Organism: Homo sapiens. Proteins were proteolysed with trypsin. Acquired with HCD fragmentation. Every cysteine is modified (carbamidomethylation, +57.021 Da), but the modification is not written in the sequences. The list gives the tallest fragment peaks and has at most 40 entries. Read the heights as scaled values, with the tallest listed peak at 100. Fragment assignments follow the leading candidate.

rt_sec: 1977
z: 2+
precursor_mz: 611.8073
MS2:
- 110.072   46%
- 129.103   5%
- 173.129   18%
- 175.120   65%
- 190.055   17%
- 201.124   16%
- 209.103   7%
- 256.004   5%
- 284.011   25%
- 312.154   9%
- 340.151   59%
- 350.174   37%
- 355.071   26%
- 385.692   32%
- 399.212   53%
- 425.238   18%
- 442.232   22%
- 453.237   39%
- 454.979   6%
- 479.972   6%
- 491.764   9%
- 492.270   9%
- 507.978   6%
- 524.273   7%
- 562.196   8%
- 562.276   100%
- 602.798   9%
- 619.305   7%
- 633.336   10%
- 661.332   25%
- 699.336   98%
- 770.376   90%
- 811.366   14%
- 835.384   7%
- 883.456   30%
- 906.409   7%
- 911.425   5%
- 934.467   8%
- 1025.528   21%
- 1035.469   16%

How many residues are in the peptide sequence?
10 residues in total.

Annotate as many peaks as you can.
175.120 y(1), 399.212 y(3), 562.276 y(4), 699.336 y(5), 350.174 y(5)^2+, 770.376 y(6), 385.692 y(6)^2+, 883.456 y(7), 442.232 y(7)^2+, 491.764 y(8)^2+, 340.151 b(3), 453.237 b(4), 524.273 b(5), 661.332 b(6), 911.425 b(8), 312.154 a(3), 425.238 a(4), 633.336 a(6), 602.798 p-H2O^2+, 209.103 int(AH), 110.072 imm H, 492.270 y(8)^2+ 13C

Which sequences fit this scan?
(pyro)-QEVLAHYSHR
Probability correct: 99%

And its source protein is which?
LIX1-like protein (LIX1L, Q8IVB5), residues 257 to 266.

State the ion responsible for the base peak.
m/z 562.276 is labelled y(4), which refers to the last 4 residues (YSHR), charge 1+.

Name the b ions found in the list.
b3, b4, b5, b6 and b8.

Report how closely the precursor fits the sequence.
By calculation the m/z is 611.8018, which means an error of +9.0 ppm.